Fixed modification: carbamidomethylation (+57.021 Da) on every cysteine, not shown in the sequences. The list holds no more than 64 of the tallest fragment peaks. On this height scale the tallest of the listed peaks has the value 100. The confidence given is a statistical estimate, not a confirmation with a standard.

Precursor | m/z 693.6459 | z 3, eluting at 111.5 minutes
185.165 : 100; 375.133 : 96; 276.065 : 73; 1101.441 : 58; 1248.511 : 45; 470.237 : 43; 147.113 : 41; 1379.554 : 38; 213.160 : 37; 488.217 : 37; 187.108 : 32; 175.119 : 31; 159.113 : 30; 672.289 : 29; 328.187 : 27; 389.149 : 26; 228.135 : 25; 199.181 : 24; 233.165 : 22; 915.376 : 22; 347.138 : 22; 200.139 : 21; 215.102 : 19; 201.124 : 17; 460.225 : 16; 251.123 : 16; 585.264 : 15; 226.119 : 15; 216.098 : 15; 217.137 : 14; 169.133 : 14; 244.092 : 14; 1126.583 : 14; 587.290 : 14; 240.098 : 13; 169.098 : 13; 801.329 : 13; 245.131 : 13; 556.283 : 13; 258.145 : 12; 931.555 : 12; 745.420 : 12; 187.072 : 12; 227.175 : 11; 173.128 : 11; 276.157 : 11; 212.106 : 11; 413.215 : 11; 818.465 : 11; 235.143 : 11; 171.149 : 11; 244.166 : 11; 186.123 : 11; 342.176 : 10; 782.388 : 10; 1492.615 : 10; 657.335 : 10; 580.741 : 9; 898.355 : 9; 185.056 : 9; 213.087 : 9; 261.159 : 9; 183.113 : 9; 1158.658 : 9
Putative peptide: VLCDVIMFGENESDGHEK [firm, 99%]
Modified residues: only the fixed ones; Molecular formula: C87H135N23O32S2; Monoisotopic mass: 2077.9085 Da; Intensity explained: 51%; Cleavages seen: 14 of 17; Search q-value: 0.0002; From protein: 26S proteasome non-ATPase regulatory subunit 4 (rpn-10, O61742); Organism: Caenorhabditis elegans; Neutral mass: 2077.916 Da; Order not fixed by the main ion series: V1-L2, C3-D4, G9-E10
Explained peaks: y1 (147.113), a2 (185.165), b2 (213.160), y2-H2O (258.145), y2 (276.157), internal DVI (328.187), internal CDV (375.133), internal LCD (389.149), y3 (413.215), a4 (460.225), y4 (470.237), b4 (488.217), y5 (585.264), b5 (587.290), y6 (672.289), y7 (801.329), y8-NH3 (898.355), y8 (915.376), y10 (1101.441), y11 (1248.511), y12 (1379.554)

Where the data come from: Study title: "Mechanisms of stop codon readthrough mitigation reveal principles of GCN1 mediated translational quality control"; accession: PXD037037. The study's record names Caenorhabditis elegans and Homo sapiens. Enzymatic digestion was performed using trypsin. The fragmentation method was HCD, and the measurements were made on Q Exactive HF.